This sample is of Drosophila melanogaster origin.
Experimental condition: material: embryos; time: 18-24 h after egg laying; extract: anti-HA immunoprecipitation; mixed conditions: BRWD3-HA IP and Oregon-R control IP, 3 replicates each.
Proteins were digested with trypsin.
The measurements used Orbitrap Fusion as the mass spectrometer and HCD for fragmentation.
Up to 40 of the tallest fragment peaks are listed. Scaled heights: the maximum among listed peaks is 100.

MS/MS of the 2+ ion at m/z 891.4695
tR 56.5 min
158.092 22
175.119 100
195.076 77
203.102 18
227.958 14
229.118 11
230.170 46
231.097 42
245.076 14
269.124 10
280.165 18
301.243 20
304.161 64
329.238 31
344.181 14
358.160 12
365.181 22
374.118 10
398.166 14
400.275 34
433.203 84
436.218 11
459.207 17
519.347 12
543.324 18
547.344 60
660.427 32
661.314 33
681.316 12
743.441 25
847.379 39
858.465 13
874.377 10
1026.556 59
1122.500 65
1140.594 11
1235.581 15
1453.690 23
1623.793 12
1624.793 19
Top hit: (tmt)-VAFIPNTESSSASSR (very likely)
Modified residues: a TMT 6/10/11-plex tag on the N-terminus | Chemical formula: C73[13C]4H125N20[15N]O27 | Error: +4.8 ppm | Matched intensity: 41% | Source protein: UDP-glucose:glycoprotein glucosyltransferase (Uggt, Q09332) | Location: 785-799 | Species: Drosophila melanogaster | Observed mass: 1780.924 Da | Residues the ladder does not order: P5-E8, S9-S14
Interpreted peaks: 158.092 y1-NH3+, 175.119 y1+, 230.170 cleaved tag, 301.243 a1+, 329.238 b1+, 400.275 b2+, 519.347 a3+, 547.344 b3+, 660.427 b4+, 681.316 y7+, 1122.500 y11+, 1235.581 y12+, 1453.690 y14+